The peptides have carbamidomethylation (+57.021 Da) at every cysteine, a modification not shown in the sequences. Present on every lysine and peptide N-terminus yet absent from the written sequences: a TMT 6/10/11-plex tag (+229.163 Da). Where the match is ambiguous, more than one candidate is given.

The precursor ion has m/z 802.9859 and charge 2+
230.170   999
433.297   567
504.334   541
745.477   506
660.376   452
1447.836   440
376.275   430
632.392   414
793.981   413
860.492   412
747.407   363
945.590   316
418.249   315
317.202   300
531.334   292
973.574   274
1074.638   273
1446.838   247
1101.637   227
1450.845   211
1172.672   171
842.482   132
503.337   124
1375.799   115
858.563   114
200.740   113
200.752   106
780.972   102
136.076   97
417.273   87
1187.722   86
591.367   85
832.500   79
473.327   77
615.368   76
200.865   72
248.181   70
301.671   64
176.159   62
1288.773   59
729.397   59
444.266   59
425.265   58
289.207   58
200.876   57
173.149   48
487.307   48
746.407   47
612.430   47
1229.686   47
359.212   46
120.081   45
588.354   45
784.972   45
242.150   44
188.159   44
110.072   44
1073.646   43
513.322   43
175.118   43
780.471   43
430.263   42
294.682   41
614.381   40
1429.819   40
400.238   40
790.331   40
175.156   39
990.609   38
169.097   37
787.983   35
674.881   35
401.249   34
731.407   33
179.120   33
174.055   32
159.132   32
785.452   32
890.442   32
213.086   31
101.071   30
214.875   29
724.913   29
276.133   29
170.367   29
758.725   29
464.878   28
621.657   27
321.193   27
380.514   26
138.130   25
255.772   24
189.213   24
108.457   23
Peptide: STIESILQAGK - 99%
Modified residues: only the fixed ones; Calculated mass: 1603.9551 Da; Error: +1.4 ppm; Matched intensity: 70%; Bonds covered: 10 of 10; From protein: Amino acid ABC transporter substrate-binding protein (DQK91_19230, A0A6P1ZBH2); Neutral mass: 1603.957 Da
Fragment assignments:
m/z 101.071: Q immonium
m/z 230.170: intact tag
m/z 242.150: int(LQ)
m/z 289.207: a1
m/z 317.202: b1
m/z 376.275: y1
m/z 400.238: b2-H2O
m/z 418.249: b2
m/z 433.297: y2
m/z 487.307: y3-NH3
m/z 503.337: a3
m/z 504.334: y3
m/z 513.322: b3-H2O
m/z 531.334: b3
m/z 614.381: y4-H2O
m/z 615.368: y4-NH3
m/z 632.392: y4
m/z 660.376: b4
m/z 729.397: b5-H2O
m/z 745.477: y5
m/z 747.407: b5
m/z 793.981: p-H2O²⁺
m/z 832.500: a6
m/z 842.482: b6-H2O
m/z 858.563: y6
m/z 860.492: b6
m/z 945.590: y7
m/z 973.574: b7
m/z 1073.646: a8
m/z 1074.638: y8
m/z 1101.637: b8
m/z 1172.672: b9
m/z 1187.722: y9
m/z 1229.686: b10
m/z 1288.773: y10

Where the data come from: The sample derives from Oceanidesulfovibrio marinus. The sample: run type: fraction series; strain: CS1; material: cells. Proteolysis was carried out with trypsin. MS2 spectra: HCD, acquired on Q Exactive Plus.